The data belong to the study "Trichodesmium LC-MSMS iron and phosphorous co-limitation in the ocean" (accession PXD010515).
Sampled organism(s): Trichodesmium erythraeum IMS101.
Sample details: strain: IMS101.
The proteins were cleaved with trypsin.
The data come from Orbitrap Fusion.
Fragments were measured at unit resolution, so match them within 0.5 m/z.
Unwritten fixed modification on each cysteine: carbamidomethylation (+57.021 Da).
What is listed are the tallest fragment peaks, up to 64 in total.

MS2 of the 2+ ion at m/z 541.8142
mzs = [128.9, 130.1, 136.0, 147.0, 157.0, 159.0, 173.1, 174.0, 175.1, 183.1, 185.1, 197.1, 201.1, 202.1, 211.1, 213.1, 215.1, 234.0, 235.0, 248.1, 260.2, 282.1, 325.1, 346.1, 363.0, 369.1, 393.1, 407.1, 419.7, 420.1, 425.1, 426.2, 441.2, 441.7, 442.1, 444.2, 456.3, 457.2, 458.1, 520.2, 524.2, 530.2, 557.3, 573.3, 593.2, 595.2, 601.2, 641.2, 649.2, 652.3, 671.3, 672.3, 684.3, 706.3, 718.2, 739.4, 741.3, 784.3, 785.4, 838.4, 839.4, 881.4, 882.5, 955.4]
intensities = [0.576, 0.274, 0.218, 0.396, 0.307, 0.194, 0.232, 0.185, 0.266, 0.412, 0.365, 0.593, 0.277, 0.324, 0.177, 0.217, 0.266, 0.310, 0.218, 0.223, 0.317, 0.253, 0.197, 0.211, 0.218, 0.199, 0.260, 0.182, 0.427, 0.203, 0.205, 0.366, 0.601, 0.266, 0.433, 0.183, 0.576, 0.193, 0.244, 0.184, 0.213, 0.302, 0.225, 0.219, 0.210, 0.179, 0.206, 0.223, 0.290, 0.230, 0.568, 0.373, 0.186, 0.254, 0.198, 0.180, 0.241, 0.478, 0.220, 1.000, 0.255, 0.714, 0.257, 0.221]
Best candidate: SNPLNTPVLK (confidence 99%)
Modifications: none
Chemical formula: C48H83N13O15
Calculated monoisotopic mass: 1081.6132 Da
Mass error: +0.6 ppm
Backbone bonds with an ion: 7 of 9
Source protein: Deoxyribodipyrimidine photo-lyase (Tery_1113, Q116U8)
Residues: 162-171
Species: Trichodesmium erythraeum
Neutral mass: 1081.614 Da
Order taken from the database: S1-N2, P7-V8
Fragment annotation: 128.9 y1-H2O, 147.0 y1, 202.1 b2, 260.2 y2, 282.1 b3-NH3, 441.2 y8++, 456.3 y4, 457.2 y4 iso1, 557.3 y5, 671.3 y6, 706.3 b7-H2O, 784.3 y7, 785.4 y7 iso1, 881.4 y8, 882.5 y8 iso1